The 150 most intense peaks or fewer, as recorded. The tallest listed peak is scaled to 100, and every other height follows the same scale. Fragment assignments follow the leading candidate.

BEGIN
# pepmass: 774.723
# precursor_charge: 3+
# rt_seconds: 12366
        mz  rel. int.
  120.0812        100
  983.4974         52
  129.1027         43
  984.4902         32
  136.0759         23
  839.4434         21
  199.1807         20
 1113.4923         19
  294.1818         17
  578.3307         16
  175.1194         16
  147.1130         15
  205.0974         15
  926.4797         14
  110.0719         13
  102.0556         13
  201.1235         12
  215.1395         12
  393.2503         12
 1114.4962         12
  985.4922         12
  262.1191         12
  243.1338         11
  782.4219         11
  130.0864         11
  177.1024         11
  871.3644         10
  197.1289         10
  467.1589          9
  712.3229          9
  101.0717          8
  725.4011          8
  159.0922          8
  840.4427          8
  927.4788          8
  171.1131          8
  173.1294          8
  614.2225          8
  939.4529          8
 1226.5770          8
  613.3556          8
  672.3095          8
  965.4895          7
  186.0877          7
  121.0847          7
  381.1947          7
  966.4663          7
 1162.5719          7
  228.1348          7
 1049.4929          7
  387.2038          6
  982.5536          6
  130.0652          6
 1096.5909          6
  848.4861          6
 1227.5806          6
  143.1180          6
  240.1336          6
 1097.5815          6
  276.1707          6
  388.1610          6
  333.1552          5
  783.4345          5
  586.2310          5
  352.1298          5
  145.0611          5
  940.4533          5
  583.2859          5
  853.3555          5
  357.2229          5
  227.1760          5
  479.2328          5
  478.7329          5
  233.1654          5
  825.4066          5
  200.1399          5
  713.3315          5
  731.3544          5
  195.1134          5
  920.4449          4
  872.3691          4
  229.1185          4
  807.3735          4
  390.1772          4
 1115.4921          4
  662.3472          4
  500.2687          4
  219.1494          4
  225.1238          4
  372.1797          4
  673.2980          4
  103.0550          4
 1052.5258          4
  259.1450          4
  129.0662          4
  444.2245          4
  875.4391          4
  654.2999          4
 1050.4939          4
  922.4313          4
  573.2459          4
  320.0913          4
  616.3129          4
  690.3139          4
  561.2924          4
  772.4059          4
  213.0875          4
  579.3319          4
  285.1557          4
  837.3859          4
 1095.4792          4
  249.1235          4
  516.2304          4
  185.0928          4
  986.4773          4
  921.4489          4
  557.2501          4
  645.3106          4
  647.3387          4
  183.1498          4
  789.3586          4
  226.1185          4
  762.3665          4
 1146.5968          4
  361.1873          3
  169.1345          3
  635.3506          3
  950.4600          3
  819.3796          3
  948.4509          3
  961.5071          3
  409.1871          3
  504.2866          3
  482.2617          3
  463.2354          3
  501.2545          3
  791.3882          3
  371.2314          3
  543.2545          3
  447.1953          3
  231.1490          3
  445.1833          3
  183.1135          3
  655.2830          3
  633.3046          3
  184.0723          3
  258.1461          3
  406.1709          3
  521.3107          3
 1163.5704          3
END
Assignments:
- y1 +K, 147.1130
- y2 +F, 294.1818
- y3 +V, 393.2503
- y3(2+), 197.1289
- y4 +Q, 521.3107
- y5 +G, 578.3307
- y6 +F, 725.4011
- y7 +G, 782.4219
- y8 +G, 839.4434
- y9 +S, 926.4797
- y10 +G, 983.4974
- b2 +FG, 205.0974
- b3 +M(ox), 352.1298
- b4 +D, 467.1589
- b7 +FKE, 871.3644
- b9 +IE, 1113.4923
- b9(2+), 557.2501
- b10 +L, 1226.5770
- y1-H2O, 129.1027
- y1-NH3, 130.0864
- y2-H2O, 276.1707
- y4-NH3, 504.2866
- y10-H2O, 965.4895
- y10-NH3, 966.4663
- b7-CH4SO, 807.3735
- b7-H2O, 853.3555
- b9-CH4SO, 1049.4929
- b9-H2O, 1095.4792
- b14-NH3(2+), 762.3665
- a2, 177.1024
- internal IG-CO, 143.1180
- internal GS, 145.0611
- internal IG, 171.1131
- internal GQ, 186.0877
- internal LI-CO, 199.1807
- internal QV-CO, 200.1399
- internal EI-CO, 215.1395
- internal EI-H2O, 225.1238
- internal LI, 227.1760
- internal QV, 228.1348
- internal KE-H2O, 240.1336
- internal EI, 243.1338
- internal KE, 258.1461
- internal GGF, 262.1191
- internal GQV, 285.1557
- internal GM(ox)D, 320.0913
- internal FGQ, 333.1552
- internal KEI, 371.2314
- internal EIE, 372.1797
- internal GFGQ, 390.1772
- internal KEIE, 500.2687
- Imm-Q, 101.0717
- Imm-E, 102.0556
- Imm-F, 120.0812
- Imm-F+i, 121.0847
- y5+i, 579.3319
- y8+i, 840.4427
- b7+i, 872.3691
- y9+i, 927.4788
- b9-CH4SO+i, 1050.4939
- b9+i, 1114.4962
- b9+2i, 1115.4921
- b10+i, 1227.5806
Top hit: FGM(ox)DFKEIELIGSGGFGQVFK (prob. 0.99)
Chemical formula: C108H160N24O31S; Intensity explained: 59%; Cleavages seen: 16 of 20; From protein: Interferon-induced, double-stranded RNA-activated protein kinase (EIF2AK2, P19525); Location: 263-283; Organism: Homo sapiens; Observed mass: 2321.147 Da; Order not shown by the fragments: F1-G2, F5-E7, I8-E9

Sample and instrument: The sample analysed here came from Homo sapiens. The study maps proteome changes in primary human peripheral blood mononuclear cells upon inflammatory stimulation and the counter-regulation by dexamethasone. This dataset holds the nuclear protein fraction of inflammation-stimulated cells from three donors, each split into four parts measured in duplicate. Sample conditions: material: peripheral blood mononuclear cells; treatment: inflammatory stimulation; extract: nuclear proteins; method: Q Exactive LC-MS/MS. Enzymatic digestion was performed using trypsin. The spectra were recorded with HCD fragmentation.